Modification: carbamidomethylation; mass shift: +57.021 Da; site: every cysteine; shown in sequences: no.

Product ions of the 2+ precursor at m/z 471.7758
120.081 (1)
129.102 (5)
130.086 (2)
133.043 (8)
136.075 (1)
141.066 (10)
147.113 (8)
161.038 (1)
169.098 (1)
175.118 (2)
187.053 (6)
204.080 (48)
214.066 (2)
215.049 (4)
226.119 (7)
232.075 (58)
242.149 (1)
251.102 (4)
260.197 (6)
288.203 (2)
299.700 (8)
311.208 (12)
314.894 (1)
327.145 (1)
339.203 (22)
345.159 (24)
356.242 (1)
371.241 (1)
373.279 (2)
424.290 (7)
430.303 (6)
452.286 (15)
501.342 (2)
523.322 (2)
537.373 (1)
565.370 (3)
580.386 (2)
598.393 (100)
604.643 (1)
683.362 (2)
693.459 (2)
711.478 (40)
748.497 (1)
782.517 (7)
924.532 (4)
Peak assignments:
129.102: y1-H2O
130.086: y1-NH3
133.043: a1
147.113: y1
169.098: int(PA)
204.080: a2
214.066: b2-H2O
226.119: int(PAG)
232.075: b2
242.149: int(AGL)
260.197: y2
299.700: y6 2+
327.145: b3-H2O
339.203: int(LPAG)
345.159: b3
356.242: y7 2+
373.279: y3
430.303: y4
452.286: int(PAGLL)
501.342: y5
598.393: y6
683.362: b7
711.478: y7
782.517: y8
Leading candidate: CALPAGLLK
Match confidence: 0.99
Other possibilities: none found
Error: +0.2 ppm
Matched intensity: 85%
Protein: Eukaryotic translation initiation factor 4E-binding protein 3 (LOC113499468, A0A7E5W5L0)
Protein positions: 73-81
Protein's organism: Trichoplusia ni
Stretches of unproven order: none

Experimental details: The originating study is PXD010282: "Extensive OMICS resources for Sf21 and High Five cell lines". The study covers Spodoptera frugiperda and Trichoplusia ni. Sample details: strain: High Five; material: cells; extract: tryptic peptides, high pH reversed-phase prefractionated; method: MaxQuant Andromeda peak list, HCD FTMS. Enzymatic digestion was performed using trypsin. Fragment peaks have been charge-reduced to 1+ wherever their charge could be determined.